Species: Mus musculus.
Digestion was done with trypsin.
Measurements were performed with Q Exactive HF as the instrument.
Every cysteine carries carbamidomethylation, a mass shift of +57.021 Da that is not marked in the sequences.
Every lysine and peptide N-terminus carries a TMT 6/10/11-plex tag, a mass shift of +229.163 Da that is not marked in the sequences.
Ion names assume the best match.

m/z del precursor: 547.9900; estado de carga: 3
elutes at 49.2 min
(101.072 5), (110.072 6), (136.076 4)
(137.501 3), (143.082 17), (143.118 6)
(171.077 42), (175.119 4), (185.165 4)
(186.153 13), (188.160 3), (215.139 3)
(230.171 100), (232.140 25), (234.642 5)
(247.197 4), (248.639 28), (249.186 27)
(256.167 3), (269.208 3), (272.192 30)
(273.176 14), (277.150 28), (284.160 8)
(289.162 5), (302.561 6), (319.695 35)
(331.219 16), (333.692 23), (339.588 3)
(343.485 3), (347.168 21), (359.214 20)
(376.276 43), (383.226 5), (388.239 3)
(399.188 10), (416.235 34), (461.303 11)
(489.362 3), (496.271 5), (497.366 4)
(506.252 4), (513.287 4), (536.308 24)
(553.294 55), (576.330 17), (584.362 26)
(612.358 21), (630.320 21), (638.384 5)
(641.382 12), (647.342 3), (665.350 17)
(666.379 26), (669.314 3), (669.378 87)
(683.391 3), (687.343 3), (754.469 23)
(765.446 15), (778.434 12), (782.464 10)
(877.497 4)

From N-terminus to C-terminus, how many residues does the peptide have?
The peptide has 10 residues.

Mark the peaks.
110.072 [imm H]; 230.171 [intact tag]; 248.639 [b(2)^2]; 277.150 [b(3)^2]; 331.219 [a(1)]; 333.692 [b(4)^2]; 359.214 [b(1)]; 376.276 [y(1)]; 383.226 [b(5)^2]; 496.271 [b(2)]; 536.308 [y(2)]; 553.294 [b(3)]; 638.384 [a(4)]; 647.342 [y(3)-H2O]; 665.350 [y(3)]; 666.379 [b(4)]; 765.446 [b(5)]; 778.434 [y(4)]; 877.497 [y(5)]

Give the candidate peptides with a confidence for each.
EHGIVVLECK
Posterior probability: 0.90
Runners-up: n/a

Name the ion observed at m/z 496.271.
The peak at m/z 496.271 comes from b(2), that is, the first 2 residues (EH), charge 1+.

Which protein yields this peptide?
Obscurin-like protein 1 (Obsl1, D3YYU8), residues 354 to 363.

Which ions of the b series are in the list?
b1, b2, b3, b4 and b5.